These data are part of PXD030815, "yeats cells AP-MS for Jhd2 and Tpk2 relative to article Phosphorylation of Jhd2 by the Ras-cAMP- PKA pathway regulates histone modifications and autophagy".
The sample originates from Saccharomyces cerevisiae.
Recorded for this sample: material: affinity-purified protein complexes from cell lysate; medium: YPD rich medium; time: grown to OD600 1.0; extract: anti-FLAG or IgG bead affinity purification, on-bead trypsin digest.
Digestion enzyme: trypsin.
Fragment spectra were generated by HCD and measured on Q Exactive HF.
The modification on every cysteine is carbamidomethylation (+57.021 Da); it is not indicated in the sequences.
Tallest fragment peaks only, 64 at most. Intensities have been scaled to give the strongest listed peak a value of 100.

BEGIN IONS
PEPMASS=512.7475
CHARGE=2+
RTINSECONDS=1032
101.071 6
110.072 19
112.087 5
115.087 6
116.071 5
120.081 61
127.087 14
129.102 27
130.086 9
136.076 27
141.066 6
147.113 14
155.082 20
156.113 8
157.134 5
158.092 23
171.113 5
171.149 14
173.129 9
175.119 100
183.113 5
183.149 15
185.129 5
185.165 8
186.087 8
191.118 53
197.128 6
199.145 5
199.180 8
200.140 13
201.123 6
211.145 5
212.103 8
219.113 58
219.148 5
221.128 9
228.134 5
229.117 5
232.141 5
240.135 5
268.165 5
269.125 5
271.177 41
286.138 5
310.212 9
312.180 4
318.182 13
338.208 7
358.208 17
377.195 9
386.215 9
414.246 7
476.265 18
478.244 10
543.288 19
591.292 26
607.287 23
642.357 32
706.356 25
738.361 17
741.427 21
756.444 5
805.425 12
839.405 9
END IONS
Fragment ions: y1+ +R = 175.119, y3+ +AM = 377.195, y4+ +V = 476.265, y5+ +D = 591.292, y6+ +F = 738.361, y7+ +T = 839.405, b3+ +GGA = 186.087, b4-H2O+ = 269.125, a3+ = 158.092, int. DVA = 286.138, R-NH3 immonium = 112.087, F immonium = 120.081
Candidates: {"GGATFDVAMR": "99%"}
PTMs: none
Share of listed intensity explained: 29%
Bonds covered: 6 of 9
Neutral mass: 1023.480 Da
Specificity: one end was not made by the enzyme
Order not fixed by the main ion series: G1-A3, A8-M9